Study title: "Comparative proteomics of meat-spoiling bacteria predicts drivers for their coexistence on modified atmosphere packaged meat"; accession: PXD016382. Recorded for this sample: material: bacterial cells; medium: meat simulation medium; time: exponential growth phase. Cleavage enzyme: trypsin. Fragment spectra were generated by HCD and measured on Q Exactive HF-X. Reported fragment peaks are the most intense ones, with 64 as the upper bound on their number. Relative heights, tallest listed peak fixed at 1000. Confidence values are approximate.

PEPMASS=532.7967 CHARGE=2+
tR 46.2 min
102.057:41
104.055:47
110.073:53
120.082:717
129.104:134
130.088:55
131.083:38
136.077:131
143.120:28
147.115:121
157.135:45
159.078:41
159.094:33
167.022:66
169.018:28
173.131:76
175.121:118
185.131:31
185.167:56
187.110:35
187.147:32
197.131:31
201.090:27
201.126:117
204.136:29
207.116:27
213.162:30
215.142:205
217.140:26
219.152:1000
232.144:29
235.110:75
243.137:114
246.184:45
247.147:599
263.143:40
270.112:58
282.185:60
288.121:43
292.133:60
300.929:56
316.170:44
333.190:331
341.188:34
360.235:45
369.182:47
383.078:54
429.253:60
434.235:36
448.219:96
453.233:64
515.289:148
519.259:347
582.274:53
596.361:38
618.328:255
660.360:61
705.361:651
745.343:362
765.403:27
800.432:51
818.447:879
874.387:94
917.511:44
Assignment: FVLSVADTGR
Certainty: secure
Modified residues: none
Elemental formula: C47H77N13O15
Theoretical neutral mass: 1063.5662 Da
Precursor mass error: +11.9 ppm
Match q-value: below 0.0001
Stretches of unproven order: none
What each peak is:
* 120.082 = immonium F
* 131.083 = internal TG-CO
* 159.078 = internal TG
* 173.131 = internal LS-CO
* 175.121 = y1+
* 185.167 = internal VL-CO
* 187.110 = internal SV
* 201.126 = internal LS
* 213.162 = internal VL
* 219.152 = a2+
* 232.144 = y2+
* 247.147 = b2+
* 270.112 = internal ADT-H2O
* 288.121 = internal ADT
* 333.190 = y3+
* 360.235 = b3+
* 429.253 = b4-H2O+
* 448.219 = y4+
* 519.259 = y5+
* 618.328 = y6+
* 705.361 = y7+
* 800.432 = y8-H2O+
* 818.447 = y8+
* 917.511 = y9+